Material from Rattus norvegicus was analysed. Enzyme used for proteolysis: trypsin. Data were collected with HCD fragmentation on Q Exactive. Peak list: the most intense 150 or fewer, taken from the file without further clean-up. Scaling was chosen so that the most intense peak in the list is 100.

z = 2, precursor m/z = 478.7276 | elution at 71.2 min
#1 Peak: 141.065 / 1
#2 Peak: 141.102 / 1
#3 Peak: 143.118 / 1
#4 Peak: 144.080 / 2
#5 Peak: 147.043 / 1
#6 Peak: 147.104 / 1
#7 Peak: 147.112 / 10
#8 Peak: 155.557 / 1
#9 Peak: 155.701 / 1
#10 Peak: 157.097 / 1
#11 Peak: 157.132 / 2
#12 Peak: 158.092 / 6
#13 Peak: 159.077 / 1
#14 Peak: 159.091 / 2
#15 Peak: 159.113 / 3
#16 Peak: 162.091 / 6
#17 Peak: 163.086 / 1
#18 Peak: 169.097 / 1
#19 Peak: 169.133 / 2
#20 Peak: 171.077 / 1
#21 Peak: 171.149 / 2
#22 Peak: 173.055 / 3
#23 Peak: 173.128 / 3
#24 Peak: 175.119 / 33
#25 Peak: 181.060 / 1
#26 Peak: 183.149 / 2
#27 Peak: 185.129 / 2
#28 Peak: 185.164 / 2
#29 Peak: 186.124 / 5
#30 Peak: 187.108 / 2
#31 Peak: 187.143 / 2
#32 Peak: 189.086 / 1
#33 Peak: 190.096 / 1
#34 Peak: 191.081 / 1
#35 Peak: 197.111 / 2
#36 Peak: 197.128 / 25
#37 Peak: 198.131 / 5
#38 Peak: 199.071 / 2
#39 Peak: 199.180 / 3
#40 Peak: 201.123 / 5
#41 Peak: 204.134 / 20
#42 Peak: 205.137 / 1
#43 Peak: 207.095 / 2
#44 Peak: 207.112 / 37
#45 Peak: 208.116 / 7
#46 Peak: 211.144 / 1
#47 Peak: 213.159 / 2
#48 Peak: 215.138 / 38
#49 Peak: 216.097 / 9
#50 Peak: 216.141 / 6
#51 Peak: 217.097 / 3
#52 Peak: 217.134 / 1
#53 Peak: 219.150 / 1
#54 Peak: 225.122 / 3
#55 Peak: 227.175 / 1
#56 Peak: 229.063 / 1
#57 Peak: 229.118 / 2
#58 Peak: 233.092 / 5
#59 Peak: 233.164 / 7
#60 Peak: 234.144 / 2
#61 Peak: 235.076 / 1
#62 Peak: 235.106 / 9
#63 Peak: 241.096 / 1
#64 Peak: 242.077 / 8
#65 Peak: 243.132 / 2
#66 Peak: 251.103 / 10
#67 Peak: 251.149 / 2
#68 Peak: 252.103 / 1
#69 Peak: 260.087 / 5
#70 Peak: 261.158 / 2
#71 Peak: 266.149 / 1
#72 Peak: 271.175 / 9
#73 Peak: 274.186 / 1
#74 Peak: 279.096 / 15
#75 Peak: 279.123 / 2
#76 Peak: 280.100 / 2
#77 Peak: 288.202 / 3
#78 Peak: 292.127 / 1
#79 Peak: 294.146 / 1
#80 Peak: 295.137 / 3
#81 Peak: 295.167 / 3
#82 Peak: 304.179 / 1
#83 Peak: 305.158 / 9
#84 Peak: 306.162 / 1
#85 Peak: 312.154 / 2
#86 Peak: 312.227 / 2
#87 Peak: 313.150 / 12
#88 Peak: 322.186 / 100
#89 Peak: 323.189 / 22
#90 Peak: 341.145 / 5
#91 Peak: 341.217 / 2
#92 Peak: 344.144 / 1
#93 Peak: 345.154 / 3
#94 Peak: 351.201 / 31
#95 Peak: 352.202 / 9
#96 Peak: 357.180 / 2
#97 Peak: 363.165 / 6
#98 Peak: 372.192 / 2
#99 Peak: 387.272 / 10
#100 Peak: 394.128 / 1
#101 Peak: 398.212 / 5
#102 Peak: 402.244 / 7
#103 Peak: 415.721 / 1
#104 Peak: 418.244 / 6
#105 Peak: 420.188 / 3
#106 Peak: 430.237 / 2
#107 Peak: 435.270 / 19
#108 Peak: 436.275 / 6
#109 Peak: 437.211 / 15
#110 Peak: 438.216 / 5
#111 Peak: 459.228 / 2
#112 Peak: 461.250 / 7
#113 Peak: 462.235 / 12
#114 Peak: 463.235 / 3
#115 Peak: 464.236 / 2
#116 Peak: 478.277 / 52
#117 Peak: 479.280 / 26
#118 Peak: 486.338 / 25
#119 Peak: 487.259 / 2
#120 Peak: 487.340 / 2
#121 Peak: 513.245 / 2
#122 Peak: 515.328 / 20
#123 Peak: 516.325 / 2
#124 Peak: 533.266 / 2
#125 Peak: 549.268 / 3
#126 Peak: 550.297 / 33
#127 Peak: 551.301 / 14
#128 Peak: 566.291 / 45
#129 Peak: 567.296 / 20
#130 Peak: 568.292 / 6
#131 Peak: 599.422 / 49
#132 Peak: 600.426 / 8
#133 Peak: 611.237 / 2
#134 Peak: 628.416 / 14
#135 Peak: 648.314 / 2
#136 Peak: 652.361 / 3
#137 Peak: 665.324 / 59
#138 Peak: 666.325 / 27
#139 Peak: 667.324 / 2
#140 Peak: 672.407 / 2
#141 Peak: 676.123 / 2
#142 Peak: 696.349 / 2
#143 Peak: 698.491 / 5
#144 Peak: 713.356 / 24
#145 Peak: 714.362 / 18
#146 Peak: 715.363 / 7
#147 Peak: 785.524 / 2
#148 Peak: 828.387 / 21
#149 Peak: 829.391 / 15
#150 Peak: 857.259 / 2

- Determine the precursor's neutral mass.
  From (m/z − 1.00728) × 2 we get 955.441 Da.

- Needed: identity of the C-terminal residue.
  Arginine [R].

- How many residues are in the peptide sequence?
  The peptide has 8 residues.

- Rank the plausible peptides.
  GAYDLDFR
Certainty: 99%

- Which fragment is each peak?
  * 158.092 = y1-NH3
* 175.119 = y1
* 292.127 = b3
* 304.179 = y2-H2O
* 305.158 = y2-NH3
* 306.162 = y2-NH3 isotope
* 322.186 = y2
* 323.189 = y2 isotope
* 344.144 = internal DLD
* 420.188 = y3-NH3
* 437.211 = y3
* 438.216 = y3 isotope
* 533.266 = y4-NH3
* 550.297 = y4
* 551.301 = y4 isotope
* 665.324 = y5
* 666.325 = y5 isotope
* 667.324 = y5 2nd isotope
* 828.387 = y6
* 829.391 = y6 isotope